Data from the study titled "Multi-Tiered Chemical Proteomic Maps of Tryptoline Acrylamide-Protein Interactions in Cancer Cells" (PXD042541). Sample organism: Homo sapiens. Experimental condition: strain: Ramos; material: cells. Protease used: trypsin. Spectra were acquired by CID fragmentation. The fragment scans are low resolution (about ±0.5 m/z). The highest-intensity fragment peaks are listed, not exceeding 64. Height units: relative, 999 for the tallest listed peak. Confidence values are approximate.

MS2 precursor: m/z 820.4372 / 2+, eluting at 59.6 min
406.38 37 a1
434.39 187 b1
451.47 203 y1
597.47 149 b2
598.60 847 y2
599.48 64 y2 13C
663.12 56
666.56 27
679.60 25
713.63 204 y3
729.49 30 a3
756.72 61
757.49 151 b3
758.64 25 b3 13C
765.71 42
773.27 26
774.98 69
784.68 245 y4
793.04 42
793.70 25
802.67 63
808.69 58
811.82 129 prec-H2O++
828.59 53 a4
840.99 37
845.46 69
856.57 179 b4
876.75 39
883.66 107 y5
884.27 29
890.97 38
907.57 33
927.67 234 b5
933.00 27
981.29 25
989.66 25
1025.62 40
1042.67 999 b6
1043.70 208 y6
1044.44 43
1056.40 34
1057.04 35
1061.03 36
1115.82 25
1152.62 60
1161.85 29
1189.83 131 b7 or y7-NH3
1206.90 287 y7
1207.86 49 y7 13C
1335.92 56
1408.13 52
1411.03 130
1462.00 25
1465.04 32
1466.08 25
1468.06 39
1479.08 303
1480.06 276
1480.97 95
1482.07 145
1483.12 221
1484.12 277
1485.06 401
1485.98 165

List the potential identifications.
1. (tmtpro)-EYC(cam)VADFK(tmtpro) (prob. 0.99)

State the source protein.
Threonylcarbamoyladenosine tRNA methylthiotransferase (CDKAL1, Q5VV42), residues 336 to 343.

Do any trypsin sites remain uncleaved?
None.

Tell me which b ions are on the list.
b1, b2, b3, b4, b5 and b6.

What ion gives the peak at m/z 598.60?
Peak at m/z 598.60, assigned y2: the last 2 residues (FK), charge 1+.